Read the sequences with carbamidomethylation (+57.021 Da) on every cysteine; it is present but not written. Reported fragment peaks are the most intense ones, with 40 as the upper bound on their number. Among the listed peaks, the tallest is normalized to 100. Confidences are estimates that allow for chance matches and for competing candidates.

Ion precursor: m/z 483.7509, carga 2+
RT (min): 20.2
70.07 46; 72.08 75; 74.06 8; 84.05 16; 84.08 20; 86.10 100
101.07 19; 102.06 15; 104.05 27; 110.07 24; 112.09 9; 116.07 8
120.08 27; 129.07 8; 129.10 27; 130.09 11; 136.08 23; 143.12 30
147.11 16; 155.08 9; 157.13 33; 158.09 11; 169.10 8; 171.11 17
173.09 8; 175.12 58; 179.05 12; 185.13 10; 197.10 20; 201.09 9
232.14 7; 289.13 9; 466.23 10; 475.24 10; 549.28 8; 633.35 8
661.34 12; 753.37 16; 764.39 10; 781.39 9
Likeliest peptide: GRGFSGVMR
Probability correct: 0.99
Other possibilities: nothing close
Mods: none; Formula: C40H67N15O11S; Share of listed intensity explained: 36%; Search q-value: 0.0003; From protein: Large ribosomal subunit protein uL3 (rplC, Q1D706); Species: Myxococcus xanthus; Observed mass: 965.487 Da
Fragment matches:
V immonium	72.08
M immonium	104.05
R-17 immonium	112.09
F immonium	120.08
y1-17	158.09
y1	175.12
b2-17	197.10
y2-17	289.13
precursor-17^2	475.24
y5	549.28
a7	633.35
b7	661.34
y7	753.37

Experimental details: Material from Myxococcus xanthus DK 1622 was analysed. The study asks how PilY1 and four minor pilins contribute to type IVa pilus extension in Myxococcus xanthus. Label-free proteomics was used on whole-cell extracts of cells grown on CTT agar and on pull-downs of tagged PilY1.3 or PilW3 against tagged GFP controls, to find interaction partners within the pilus machine. Enzymatic digestion was performed using trypsin. Analysis was carried out on Q Exactive.